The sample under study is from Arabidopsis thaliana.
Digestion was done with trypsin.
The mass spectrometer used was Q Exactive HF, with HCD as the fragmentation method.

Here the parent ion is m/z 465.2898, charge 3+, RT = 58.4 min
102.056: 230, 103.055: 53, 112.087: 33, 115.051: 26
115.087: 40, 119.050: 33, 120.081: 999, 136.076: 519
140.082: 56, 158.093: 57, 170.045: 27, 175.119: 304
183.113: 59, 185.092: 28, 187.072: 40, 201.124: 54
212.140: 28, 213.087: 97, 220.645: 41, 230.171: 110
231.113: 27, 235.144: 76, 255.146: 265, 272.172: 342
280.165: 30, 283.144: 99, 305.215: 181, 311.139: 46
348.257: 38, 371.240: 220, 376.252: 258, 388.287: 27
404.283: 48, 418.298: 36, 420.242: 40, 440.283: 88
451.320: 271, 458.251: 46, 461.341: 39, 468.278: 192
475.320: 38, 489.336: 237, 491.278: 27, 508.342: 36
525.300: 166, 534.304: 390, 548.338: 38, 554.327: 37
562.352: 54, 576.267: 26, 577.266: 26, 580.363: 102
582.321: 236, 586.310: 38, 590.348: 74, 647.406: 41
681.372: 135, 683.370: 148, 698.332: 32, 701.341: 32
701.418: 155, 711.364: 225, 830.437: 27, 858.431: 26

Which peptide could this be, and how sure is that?
[+304.2071]-AIPDLEK[+304.2071]
Estimated confidence: 95%

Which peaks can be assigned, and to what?
- 102.056: imm. E
- 305.215: whole tag
- 348.257: a1
- 376.252: b1
- 451.320: y1
- 461.341: a2
- 489.336: b2
- 562.352: y2-H2O
- 580.363: y2
- 701.418: b4
Probably mixed in: [+304.2071]-YGGEFYVPR/3 at m/z 464.58, with y1 175.119, y2 272.172, y3 371.240, b2 525.300, y4 534.304, b3 582.321, y5 681.372, b4 711.364, b5 858.431